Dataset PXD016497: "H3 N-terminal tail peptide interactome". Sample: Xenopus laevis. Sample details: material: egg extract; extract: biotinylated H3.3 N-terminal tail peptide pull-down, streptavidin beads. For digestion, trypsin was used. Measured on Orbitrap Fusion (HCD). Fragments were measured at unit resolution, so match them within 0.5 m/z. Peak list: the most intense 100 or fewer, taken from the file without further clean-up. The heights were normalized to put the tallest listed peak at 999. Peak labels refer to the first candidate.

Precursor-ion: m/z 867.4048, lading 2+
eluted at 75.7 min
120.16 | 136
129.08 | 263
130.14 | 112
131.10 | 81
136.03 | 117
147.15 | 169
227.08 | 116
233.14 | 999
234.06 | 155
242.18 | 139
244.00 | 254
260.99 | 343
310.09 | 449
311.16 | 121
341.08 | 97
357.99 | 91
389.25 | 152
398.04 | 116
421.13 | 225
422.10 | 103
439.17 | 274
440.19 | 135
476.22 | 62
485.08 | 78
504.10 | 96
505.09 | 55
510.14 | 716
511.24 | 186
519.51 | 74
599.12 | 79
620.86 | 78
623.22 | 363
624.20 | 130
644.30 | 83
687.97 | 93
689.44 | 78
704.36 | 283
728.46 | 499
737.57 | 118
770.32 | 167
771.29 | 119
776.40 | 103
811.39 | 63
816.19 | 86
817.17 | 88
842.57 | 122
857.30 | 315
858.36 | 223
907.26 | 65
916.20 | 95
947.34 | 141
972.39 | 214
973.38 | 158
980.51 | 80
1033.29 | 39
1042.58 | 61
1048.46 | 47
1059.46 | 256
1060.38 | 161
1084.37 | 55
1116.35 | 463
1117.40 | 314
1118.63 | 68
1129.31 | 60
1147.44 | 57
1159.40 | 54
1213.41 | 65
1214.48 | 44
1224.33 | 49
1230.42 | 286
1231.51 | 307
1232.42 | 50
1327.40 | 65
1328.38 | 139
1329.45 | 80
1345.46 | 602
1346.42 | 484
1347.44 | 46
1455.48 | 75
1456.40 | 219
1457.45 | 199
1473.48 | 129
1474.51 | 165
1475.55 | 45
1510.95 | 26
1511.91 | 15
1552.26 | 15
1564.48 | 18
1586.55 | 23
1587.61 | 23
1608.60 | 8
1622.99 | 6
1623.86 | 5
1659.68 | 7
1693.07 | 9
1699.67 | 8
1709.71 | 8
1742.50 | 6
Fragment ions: y1 +K 147.15; y2 +Y 310.09; y3 +E 439.17; y4 +A 510.14; y5 +L 623.22; y6 +F 770.32; y7 +S 857.30; y8 +D 972.39; y9 +S 1059.46; y10 +G 1116.35; y11 +N 1230.42; y12 +D 1345.46; y13 +Q 1473.48; y13²⁺ 737.57; y14 +L 1586.55; b2 +FL 260.99; b3 +Q 389.25; b4 +D 504.10; b11 1224.33; b14 +AEY 1587.61; y1-H2O 129.08; y3-H2O 421.13; y11-NH3 1213.41; y12-H2O 1327.40; y12-NH3 1328.38; y13-H2O 1455.48; y13-H2O²⁺ 728.46; b9-NH3 947.34; a2 233.14; a4 476.22; immonium Y 136.03; y4 isotope 511.24; y5 isotope 624.20; y8 isotope 973.38; y9 isotope 1060.38; y10 isotope 1117.40; y11-NH3 isotope 1214.48; y12-NH3 isotope 1329.45; y12 isotope 1346.42
Matches:
1) FLQDNGSDSFLAEYK - 0.99
Modifications: none
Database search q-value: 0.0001
Residues the ladder does not order: none